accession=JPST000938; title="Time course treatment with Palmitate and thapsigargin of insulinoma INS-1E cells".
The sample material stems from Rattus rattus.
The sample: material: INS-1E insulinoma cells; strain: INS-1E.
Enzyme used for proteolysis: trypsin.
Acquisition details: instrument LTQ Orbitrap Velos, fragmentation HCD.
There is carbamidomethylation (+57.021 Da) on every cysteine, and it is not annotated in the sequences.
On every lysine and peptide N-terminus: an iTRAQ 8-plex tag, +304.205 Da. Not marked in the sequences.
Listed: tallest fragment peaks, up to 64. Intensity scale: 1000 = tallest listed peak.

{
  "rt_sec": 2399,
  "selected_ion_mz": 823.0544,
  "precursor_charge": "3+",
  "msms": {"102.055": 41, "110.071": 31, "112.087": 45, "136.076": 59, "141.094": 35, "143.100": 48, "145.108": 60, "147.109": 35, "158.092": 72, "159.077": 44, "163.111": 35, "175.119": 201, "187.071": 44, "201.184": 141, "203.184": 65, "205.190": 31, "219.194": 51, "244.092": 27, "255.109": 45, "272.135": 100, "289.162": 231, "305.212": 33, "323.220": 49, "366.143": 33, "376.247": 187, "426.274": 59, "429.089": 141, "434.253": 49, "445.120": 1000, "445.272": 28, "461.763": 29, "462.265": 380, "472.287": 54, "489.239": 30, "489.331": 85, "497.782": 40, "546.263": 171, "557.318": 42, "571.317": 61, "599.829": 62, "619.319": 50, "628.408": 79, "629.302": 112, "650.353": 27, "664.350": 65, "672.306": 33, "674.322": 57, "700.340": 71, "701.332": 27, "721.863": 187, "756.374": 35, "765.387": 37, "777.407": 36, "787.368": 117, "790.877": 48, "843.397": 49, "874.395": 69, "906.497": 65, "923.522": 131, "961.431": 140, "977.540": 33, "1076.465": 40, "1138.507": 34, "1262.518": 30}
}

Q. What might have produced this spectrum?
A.
#1 AIRYDAFGEDSSSAM(+15.99)GAENR, 99%

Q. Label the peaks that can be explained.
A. 175.119 -> y1+, 289.162 -> y2+, 489.239 -> y4+, 546.263 -> y5+, 376.247 -> b1+, 489.331 -> b2+, 323.220 -> b3++, 923.522 -> b5+, 462.265 -> b5++, 497.782 -> b6++, 571.317 -> b7++, 599.829 -> b8++, 664.350 -> b9++, 721.863 -> b10++, 765.387 -> b11++, 158.092 -> y1-NH3+, 272.135 -> y2-NH3+, 629.302 -> y6-CH4SO+, 700.340 -> y7-CH4SO+, 787.368 -> y8-CH4SO+, 874.395 -> y9-CH4SO+, 961.431 -> y10-CH4SO+, 1076.465 -> y11-CH4SO+, 1262.518 -> y13-CH4SO+, 628.408 -> b3-NH3+, 906.497 -> b5-NH3+, 977.540 -> b6-NH3+, 756.374 -> b11-H2O++, 843.397 -> b13-H2O++, 1138.507 -> b19-NH3++, 159.077 -> int(SA), 187.071 -> int(DA), 244.092 -> int(EN), 102.055 -> imm(E), 112.087 -> imm(R-NH3), 136.076 -> imm(Y), 305.212 -> tag ion, 701.332 -> y7-CH4SO+ isotope

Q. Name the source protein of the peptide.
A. Nucleolar protein 58 (Nop58, Q9QZ86, Rattus norvegicus), residues 369 to 388.

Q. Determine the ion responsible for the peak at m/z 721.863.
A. For m/z 721.863, the assignment is b10++: the first 10 residues (AIRYDAFGED), charge 2+.

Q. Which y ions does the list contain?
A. y1, y2, y4 and y5.

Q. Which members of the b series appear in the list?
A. b1, b2, b3, b5, b6, b7, b8, b9, b10 and b11.